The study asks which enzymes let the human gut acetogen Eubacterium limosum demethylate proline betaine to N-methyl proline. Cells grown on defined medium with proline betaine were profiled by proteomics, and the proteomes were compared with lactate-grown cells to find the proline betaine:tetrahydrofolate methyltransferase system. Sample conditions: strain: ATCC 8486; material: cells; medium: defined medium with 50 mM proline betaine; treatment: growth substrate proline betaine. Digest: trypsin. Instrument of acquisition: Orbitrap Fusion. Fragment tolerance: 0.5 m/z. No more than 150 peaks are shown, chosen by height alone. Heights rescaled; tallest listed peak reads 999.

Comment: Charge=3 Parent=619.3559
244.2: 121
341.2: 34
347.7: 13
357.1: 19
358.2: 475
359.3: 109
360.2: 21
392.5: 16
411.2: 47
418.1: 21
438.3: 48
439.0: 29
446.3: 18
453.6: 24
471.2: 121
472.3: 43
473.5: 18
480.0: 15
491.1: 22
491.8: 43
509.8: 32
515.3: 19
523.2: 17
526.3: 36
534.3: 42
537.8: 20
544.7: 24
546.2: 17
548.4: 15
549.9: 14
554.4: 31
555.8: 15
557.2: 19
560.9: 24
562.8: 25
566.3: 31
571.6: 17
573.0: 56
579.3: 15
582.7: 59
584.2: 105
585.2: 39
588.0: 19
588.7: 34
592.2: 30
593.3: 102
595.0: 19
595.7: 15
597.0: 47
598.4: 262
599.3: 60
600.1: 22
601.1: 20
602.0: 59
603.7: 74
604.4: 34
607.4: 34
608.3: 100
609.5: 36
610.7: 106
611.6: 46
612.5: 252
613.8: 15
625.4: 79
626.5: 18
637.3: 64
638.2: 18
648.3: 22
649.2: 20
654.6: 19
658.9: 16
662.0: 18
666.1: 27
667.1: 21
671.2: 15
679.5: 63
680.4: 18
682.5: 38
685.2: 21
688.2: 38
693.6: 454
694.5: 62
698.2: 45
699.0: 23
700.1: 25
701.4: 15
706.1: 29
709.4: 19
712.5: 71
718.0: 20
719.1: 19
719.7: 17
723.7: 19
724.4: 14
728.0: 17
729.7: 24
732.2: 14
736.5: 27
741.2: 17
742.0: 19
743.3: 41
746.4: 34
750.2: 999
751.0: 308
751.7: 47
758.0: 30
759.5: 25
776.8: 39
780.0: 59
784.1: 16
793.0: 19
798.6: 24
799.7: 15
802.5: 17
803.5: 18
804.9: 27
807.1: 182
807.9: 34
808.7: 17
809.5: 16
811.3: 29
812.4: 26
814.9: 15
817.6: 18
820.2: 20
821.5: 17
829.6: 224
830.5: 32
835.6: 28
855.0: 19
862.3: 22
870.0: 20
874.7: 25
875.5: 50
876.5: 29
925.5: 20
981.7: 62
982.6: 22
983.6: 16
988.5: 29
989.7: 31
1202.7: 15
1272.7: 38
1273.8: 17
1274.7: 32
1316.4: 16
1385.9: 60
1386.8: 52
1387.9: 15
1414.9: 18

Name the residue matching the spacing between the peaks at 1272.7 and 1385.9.
Observed difference: 113.2. Matching residue: leucine or isoleucine (L/I). Residue mass: 113.1.

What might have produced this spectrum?
VVVIDVGEGLYQLINPK - very strong, 99%

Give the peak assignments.
244.2 y2; 358.2 y3; 471.2 y4; 584.2 y5; 712.5 y6; 875.5 y7; 666.1 y12 2+; 780.0 y14 2+; 829.6 y15 2+; 526.3 b5; 625.4 b6; 682.5 b7; 981.7 b10; 1272.7 b12; 1385.9 b13; 693.6 b13 2+; 750.2 b14 2+; 807.1 b15 2+; 341.2 y3-NH3; 359.3 y3 iso1; 472.3 y4 iso1; 585.2 y5 iso1; 626.5 b6 iso1; 876.5 y7 iso1; 982.6 b10 iso1; 1273.8 b12 iso1; 1386.8 b13 iso1

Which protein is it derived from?
Peptide deformylase (def, A0AAC9QTL8), residues 59 to 75.

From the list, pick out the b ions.
b5, b6, b7, b10, b12, b13, b14 and b15.

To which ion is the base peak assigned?
What appears at m/z 750.2 is b14 2+, namely the first 14 residues (VVVIDVGEGLYQLI), charge 2+.